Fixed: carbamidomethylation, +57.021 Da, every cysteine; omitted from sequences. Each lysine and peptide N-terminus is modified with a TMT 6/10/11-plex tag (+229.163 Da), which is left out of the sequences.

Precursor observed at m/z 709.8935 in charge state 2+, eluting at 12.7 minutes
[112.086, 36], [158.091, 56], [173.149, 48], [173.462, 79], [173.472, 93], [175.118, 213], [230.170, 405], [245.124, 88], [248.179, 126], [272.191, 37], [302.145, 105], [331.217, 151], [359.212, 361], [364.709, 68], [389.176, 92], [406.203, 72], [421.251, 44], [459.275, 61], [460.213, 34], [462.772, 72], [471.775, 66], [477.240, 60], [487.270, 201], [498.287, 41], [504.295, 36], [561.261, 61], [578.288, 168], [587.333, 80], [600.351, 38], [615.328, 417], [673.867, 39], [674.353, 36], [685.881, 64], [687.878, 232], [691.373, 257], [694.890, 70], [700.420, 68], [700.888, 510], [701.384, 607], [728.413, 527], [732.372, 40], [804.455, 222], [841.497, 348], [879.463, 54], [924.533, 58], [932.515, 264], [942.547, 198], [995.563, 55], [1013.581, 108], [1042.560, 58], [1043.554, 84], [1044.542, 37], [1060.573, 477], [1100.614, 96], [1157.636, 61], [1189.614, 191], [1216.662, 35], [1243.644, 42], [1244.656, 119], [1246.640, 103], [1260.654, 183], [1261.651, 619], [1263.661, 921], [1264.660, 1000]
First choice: EQQIITASGSR, 0.99
Mods: only the fixed ones
Molecular formula: C56[13C]4H104N17[15N]O21
Monoisotopic mass: 1417.7728 Da
Explained intensity: 61%
Bond coverage: 10 of 10
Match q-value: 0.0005
From protein: Pre-mRNA-splicing factor RSE1 (CTHT_0024090, G0S5A2)
Protein's organism: Chaetomium thermophilum
Neutral mass: 1417.772 Da
Residues the ladder does not order: none
Peak labels: 175.118 y1; 406.203 y4; 477.240 y5; 578.288 y6; 691.373 y7; 804.455 y8; 932.515 y9; 1060.573 y10; 359.212 b1; 487.270 b2; 615.328 b3; 728.413 b4; 841.497 b5; 942.547 b6; 1013.581 b7; 1100.614 b8; 1157.636 b9; 1244.656 b10; 158.091 y1-NH3; 245.124 y2-NH3; 302.145 y3-NH3; 389.176 y4-NH3; 460.213 y5-NH3; 561.261 y6-NH3; 1042.560 y10-H2O; 1043.554 y10-NH3; 924.533 b6-H2O; 995.563 b7-H2O; 331.217 a1; 459.275 a2; 587.333 a3; 700.420 a4; 700.888 precursor-H2O^2+; 701.384 precursor-NH3^2+; 112.086 immonium R-NH3; 230.170 cleaved tag

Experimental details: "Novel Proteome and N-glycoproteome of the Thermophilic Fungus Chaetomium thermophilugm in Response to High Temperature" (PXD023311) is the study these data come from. This one is from Thermochaetoides thermophila. Sample details: strain: CGMCC 3.17990; material: mycelium; medium: CCM medium; time: 3 days growth; temperature: 30, 50 and 55 °C mixed in one TMT set; fraction: 16. The protease used was trypsin. The spectra come from Q Exactive Plus, and fragmentation was by HCD.